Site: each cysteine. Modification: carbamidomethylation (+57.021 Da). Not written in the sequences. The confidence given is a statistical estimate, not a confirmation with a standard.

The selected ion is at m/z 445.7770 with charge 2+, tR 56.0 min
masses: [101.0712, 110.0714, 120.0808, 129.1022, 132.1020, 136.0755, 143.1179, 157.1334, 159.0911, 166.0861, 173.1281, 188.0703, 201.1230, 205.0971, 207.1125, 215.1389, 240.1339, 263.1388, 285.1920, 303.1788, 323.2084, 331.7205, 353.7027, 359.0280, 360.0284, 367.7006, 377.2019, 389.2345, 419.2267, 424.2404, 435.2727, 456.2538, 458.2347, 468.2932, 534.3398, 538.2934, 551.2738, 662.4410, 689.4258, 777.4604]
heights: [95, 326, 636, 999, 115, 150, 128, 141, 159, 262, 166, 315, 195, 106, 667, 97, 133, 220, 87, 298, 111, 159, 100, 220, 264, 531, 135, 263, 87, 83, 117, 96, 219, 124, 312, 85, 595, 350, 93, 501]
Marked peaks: 132.10: y1+, 435.27: y3+, 534.34: y4+, 662.44: y5+, 331.72: y5++, 777.46: y6+, 389.23: y6++, 323.21: y5-NH3++, 201.12: a2+, 120.08: imm F
Likeliest peptide: IDKVRFL
Match probability: 98%
PTMs: none
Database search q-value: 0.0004
Order not fixed by the main ion series: R5-F6

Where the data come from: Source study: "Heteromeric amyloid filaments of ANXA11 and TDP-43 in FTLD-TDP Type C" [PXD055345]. organism=Homo sapiens. Recorded for this sample: material: prefrontal cortex, sarkosyl-insoluble filament extract; clinical group: FTLD-TDP type C; extract: sarkosyl-insoluble, chymotrypsin digest; fraction: 3. Protein digestion was performed with chymotrypsin. Fragment spectra were generated by HCD and measured on Q Exactive Plus.